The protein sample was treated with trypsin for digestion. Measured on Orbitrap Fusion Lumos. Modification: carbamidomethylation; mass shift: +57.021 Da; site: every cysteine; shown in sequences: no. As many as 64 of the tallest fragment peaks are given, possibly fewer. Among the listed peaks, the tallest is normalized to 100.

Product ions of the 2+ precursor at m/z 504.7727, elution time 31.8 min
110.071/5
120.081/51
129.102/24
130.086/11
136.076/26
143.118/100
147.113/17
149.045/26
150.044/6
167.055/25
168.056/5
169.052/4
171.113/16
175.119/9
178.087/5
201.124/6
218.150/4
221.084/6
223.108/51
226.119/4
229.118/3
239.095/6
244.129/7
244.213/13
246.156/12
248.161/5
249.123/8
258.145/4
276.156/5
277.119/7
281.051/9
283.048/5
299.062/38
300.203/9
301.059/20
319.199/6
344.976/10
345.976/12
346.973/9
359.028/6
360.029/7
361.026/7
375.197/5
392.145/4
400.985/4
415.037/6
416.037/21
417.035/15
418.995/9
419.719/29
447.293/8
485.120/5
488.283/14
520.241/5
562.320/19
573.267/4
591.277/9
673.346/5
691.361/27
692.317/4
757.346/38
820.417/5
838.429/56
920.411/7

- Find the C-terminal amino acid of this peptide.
  Lysine (K)

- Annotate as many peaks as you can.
  y1 +K 147.113
y2 +T 248.161
y3 +A 319.199
y4 +K 447.293
y5 +D 562.320
y6 +E 691.361
y7 +F 838.429
y7 2+ 419.719
b2 +GI 171.113
y1-H2O 129.102
y1-NH3 130.086
y6-H2O 673.346
y7-H2O 820.417
a2 143.118
int(FED) 392.145
int(FEDK) 520.241
imm F 120.081

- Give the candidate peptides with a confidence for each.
  GIFEDKATK
Assignment confidence: firm
Competing matches: none

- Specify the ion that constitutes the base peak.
  The ion a2 gives the peak at m/z 143.118; it corresponds to the first 2 residues (GI), charge 1+, minus CO.

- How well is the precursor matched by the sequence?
  Error +2.1 ppm vs. calculated m/z 504.7717.

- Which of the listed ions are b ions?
  b2.